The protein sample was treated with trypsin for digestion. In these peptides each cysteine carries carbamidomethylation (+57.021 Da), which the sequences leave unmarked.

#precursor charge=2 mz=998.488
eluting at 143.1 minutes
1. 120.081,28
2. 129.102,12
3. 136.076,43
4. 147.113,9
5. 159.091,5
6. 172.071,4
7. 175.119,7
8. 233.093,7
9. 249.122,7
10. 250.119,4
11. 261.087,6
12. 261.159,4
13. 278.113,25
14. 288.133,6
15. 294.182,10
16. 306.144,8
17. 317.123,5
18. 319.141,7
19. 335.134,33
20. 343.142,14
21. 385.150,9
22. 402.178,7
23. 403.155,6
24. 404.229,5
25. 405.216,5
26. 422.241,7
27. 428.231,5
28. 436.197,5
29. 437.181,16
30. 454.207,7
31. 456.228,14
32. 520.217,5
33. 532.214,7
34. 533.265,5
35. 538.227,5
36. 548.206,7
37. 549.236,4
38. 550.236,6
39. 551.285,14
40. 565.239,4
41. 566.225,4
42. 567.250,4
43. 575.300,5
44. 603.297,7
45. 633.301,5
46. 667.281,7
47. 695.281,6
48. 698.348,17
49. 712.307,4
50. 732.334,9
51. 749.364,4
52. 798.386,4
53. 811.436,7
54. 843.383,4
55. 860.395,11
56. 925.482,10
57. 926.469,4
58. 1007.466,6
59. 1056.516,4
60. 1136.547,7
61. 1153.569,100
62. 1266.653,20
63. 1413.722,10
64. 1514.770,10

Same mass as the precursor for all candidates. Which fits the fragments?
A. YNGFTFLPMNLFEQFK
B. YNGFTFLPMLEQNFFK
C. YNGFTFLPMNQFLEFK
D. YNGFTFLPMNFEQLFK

A, which is YNGFTFLPMNLFEQFK.

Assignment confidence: 0.99
Peak identities: 1153.569 [y9], 136.076 [immonium Y], 335.134 [b3], 120.081 [immonium F], 278.113 [b2], 1266.653 [y10], 698.348 [y5], 343.142 [int. PMN], 456.228 [int. LPMN], 551.285 [y4], 129.102 [y1-H2O], 925.482 [y7], 1514.770 [y12], 1413.722 [y11], 294.182 [y2], 732.334 [int. PMNLFE], 147.113 [y1], 306.144 [int. GFT], 249.122 [int. FT], 811.436 [y6], 603.297 [int. PMNLF], 319.141 [int. NGF], 1136.547 [y9-NH3], 422.241 [y3], 261.087 [b2-NH3], 288.133 [int. GFT-H2O], 404.229 [y3-H2O], 317.123 [b3-H2O], 405.216 [y3-NH3], 1056.516 [y8], 565.239 [b5-H2O], 566.225 [b5-NH3], 172.071 [int. NG], 250.119 [a2], 261.159 [int. FL], 712.307 [b6-H2O]